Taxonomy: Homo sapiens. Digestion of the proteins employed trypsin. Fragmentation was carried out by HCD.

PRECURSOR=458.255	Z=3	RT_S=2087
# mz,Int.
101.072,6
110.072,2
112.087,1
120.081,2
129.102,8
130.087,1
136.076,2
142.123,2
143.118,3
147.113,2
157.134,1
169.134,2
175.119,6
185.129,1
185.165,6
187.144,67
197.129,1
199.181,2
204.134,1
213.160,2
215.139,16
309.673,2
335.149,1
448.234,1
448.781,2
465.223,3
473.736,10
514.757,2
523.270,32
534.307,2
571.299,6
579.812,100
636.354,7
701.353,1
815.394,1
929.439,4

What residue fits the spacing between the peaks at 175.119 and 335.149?
gap=160.030; residue=cysteine (C) with carbamidomethylation; residue mass=160.031

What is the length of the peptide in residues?
Number of residues: 11.

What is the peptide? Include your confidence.
TLLVNNNRIC[Carbamidomethyl]R
Match confidence: almost certain

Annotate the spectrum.
112.087 imm R-NH3; 175.119 y1; 185.165 internal LV-CO; 187.144 a2; 197.129 b2-H2O; 213.160 internal LV; 215.139 b2; 335.149 y2; 448.234 y3; 465.223 y7-NH3(2+); 473.736 y7(2+); 514.757 y8-NH3(2+); 523.270 y8(2+); 571.299 y9-NH3(2+); 579.812 y9(2+); 636.354 y10(2+); 701.353 y5-NH3; 815.394 y6-NH3; 929.439 y7-NH3

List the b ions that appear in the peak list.
b2.

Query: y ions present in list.
y1, y2, y3, y7, y8, y9 and y10.